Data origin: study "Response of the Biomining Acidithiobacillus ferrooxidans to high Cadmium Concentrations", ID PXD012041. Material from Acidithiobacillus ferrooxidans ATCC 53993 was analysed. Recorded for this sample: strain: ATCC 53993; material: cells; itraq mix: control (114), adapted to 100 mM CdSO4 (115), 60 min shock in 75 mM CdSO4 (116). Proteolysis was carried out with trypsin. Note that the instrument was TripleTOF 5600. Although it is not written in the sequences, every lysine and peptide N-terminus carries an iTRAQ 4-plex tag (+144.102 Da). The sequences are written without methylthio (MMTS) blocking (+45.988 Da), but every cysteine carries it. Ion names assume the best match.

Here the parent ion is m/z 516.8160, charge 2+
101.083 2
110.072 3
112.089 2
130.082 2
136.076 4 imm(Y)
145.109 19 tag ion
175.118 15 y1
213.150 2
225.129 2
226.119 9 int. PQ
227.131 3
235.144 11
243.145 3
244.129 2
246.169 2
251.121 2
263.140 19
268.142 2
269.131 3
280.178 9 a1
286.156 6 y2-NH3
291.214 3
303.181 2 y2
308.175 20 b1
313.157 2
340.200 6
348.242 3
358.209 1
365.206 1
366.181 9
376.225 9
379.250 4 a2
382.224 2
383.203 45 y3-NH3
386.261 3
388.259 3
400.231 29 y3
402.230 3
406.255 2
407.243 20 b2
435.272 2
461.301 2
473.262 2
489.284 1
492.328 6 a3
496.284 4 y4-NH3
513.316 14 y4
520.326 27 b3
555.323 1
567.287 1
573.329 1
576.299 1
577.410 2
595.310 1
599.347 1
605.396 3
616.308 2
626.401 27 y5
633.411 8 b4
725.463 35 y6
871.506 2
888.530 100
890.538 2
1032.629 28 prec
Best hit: YVLIPQR [99%]
Modifications: only the fixed ones
Formula: C46[13C]3H81N12[15N]O11
Matched intensity: 59%
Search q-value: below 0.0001
Species: Acidithiobacillus ferrooxidans
Residues whose order the peaks leave open: none